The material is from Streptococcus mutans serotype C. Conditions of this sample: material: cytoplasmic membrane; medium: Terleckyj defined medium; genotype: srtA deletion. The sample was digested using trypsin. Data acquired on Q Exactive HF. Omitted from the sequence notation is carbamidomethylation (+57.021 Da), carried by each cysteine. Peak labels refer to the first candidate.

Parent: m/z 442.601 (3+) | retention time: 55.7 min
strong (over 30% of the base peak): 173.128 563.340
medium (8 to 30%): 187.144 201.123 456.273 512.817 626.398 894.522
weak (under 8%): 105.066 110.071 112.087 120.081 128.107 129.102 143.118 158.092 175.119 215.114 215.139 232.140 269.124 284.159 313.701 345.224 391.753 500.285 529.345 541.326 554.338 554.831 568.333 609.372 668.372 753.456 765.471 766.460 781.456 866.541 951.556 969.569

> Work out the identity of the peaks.
175.119,y(1)
232.140,y(2)
345.224,y(3)
529.345,y(5)
626.398,y(6)
313.701,y(6) 2+
391.753,y(7) 2+
456.273,y(8) 2+
512.817,y(9) 2+
563.340,y(10) 2+
201.123,b(2)
158.092,y(1)-NH3
215.114,y(2)-NH3
609.372,y(6)-NH3
765.471,y(7)-NH3
894.522,y(8)-NH3
554.338,y(10)-H2O 2+
554.831,y(10)-NH3 2+
284.159,b(3)-H2O
173.128,a(2)
187.144,int(IT-CO)
215.139,int(IT)
500.285,int(TLER)
112.087,imm(R-NH3)

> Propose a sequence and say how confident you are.
SITLERPALLGR
Confidence: 0.99

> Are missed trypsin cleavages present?
None were missed.